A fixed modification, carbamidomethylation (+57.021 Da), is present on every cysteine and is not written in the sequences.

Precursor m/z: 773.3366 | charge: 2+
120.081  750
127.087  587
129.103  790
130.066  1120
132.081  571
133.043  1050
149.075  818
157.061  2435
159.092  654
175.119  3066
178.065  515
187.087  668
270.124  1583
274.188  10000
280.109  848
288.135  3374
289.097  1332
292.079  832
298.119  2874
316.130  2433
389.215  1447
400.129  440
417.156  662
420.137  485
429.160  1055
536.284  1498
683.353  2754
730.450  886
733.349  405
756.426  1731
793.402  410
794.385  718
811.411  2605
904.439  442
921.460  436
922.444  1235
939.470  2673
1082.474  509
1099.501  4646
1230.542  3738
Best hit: EWMCQQFFDVR
Estimated confidence: very high
PTMs: only the fixed ones | Calculated mass: 1544.6541 Da | Backbone bonds with an ion: 9 of 10 | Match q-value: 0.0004 | Protein match: CRISPR-associated protein Csd2 (NITINOP_2581, A0A0S4KSV4) | Order not fixed by the main ion series: E1-W2
Assignments:
ion	m/z
y2+	274.188
y8+	1099.501
y9+	1230.542
a2+	288.135
y1+	175.119
b2-H2O+	298.119
y5+	683.353
y7+	939.470
y6+	811.411
b2+	316.130
y4+	536.284
y3+	389.215
internal CQ	289.097
y7-NH3+	922.444
b3-H2O+	429.160
C(cam) immonium	133.043
internal MC	292.079
F immonium	120.081
y6-NH3+	794.385
internal CQQ	417.156
W immonium	159.092
y8-NH3+	1082.474
internal MCQ	420.137
y7-H2O+	921.460
y6-H2O+	793.402

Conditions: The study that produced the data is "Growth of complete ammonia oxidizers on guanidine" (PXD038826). Biological source: Candidatus Nitrospira inopinata. Proteins were digested with trypsin. Fragmentation: HCD; instrument: Q Exactive HF.